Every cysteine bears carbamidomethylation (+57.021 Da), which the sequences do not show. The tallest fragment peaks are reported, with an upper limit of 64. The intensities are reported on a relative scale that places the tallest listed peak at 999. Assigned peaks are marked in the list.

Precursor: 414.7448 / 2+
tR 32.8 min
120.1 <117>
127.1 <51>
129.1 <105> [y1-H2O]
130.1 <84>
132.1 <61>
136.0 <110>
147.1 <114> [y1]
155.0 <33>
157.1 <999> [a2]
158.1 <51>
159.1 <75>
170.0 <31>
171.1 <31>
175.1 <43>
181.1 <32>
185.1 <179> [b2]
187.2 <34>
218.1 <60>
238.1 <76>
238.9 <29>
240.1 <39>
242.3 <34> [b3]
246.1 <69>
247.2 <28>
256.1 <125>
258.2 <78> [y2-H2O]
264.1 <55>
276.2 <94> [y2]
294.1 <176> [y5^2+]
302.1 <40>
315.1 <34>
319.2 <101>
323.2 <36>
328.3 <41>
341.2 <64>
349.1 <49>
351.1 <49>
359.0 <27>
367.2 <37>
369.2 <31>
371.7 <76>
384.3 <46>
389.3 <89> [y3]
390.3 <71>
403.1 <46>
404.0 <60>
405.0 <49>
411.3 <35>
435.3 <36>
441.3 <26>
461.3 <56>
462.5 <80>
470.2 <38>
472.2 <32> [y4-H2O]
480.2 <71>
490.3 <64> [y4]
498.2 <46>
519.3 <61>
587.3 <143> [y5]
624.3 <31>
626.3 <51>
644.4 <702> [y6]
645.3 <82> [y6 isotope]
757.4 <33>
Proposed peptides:
1. ALGPTLEK, 99%
Mods: none; Elemental formula: C37H65N9O12; Precursor error: -0.3 ppm; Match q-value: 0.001; Stretches of unproven order: A1-L2

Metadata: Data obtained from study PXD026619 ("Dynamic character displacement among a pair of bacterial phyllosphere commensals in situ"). The study's record names Rhizobium sp. Leaf68 and Sphingomonas sp. Leaf257. The digestion used trypsin. MS instrument: Orbitrap Fusion | fragmentation: HCD. Fragment tolerance: 0.5 m/z.